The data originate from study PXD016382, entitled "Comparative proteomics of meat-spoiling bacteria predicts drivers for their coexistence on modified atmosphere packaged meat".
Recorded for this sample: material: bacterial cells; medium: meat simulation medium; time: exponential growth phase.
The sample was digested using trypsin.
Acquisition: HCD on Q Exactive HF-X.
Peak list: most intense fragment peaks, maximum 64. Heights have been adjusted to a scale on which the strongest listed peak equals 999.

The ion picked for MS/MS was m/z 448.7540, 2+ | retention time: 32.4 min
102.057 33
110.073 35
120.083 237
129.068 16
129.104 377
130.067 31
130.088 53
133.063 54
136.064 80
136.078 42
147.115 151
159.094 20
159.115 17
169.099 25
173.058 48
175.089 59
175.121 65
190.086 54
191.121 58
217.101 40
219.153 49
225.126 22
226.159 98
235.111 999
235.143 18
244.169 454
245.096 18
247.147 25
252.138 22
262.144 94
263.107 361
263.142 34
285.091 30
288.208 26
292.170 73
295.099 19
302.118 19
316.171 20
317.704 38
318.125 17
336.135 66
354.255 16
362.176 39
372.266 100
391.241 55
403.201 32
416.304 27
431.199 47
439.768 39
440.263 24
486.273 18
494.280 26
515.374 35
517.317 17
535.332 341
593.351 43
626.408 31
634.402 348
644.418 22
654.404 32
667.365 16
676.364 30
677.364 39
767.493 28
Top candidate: DFVYKPK
How sure: near certain
Modified residues: none; Elemental formula: C44H65N9O11; Monoisotopic mass: 895.4804 Da; Cleavages seen: 6 of 6; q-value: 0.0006; Residues whose order the peaks leave open: none
Peaks accounted for:
Imm-F: 120.083
y1-18: 129.104
y1-17: 130.088
Imm-Y: 136.078
y1: 147.115
FV-28 internal: 219.153
y2-18: 226.159
a2: 235.111
y2: 244.169
b2-18: 245.096
FV internal: 247.147
b2: 263.107
VY internal: 263.142
YK internal: 292.170
y5^2: 317.704
y3-18: 354.255
b3: 362.176
y3: 372.266
y6^2: 391.241
y4: 535.332
y5: 634.402